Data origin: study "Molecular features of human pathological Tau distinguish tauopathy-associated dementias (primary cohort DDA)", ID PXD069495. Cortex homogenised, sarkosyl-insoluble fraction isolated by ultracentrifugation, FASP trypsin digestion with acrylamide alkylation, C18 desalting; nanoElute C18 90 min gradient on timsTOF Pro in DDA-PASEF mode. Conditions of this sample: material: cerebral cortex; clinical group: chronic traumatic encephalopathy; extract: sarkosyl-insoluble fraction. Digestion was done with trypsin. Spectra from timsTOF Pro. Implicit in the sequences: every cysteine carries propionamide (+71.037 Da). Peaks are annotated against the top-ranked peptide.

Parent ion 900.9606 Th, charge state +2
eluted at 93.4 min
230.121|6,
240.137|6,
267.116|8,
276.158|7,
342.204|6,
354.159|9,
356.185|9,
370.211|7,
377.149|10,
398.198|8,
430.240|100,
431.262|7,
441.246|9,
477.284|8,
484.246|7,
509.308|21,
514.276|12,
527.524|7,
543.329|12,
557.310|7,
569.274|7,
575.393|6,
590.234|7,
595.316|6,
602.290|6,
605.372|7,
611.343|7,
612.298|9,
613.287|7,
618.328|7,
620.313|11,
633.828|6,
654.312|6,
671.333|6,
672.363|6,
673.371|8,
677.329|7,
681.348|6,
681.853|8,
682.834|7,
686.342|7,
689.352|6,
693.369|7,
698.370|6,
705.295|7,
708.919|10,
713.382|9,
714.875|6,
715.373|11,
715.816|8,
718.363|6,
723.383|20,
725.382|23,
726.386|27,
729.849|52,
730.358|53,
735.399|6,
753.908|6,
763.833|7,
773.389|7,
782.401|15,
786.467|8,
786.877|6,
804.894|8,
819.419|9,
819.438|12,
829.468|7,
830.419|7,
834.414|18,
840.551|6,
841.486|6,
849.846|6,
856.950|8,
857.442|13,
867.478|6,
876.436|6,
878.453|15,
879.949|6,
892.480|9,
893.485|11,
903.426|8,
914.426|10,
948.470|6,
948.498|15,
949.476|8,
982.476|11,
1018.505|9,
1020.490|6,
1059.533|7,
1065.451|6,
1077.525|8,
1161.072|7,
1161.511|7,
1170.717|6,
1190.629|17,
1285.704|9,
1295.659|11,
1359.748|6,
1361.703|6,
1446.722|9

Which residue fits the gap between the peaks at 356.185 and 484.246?
Peak-to-peak difference 128.061; matches glutamine (Q), residue mass 128.059.

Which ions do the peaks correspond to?
y4+ = 430.240, y5+ +I = 543.329, y6+ +E = 672.363, y7+ +F = 819.438, y8+ +E = 948.470, y10++ +LQ = 595.316, y12++ +QQ = 723.383, b3+ +(+42.01)-AEL = 356.185, b4+ +Q = 484.246, b5+ +Q = 612.298, b6+ +L = 725.382, b8+ +QE = 982.476, int(LQQ) = 370.211

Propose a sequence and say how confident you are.
(+42.01)-AELQQLQEFEIPTGR, probability 99%

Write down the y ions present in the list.
y4, y5, y6, y7, y8, y10 and y12.

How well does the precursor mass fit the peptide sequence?
From the calculated m/z, 900.9600, an error of +0.7 ppm follows.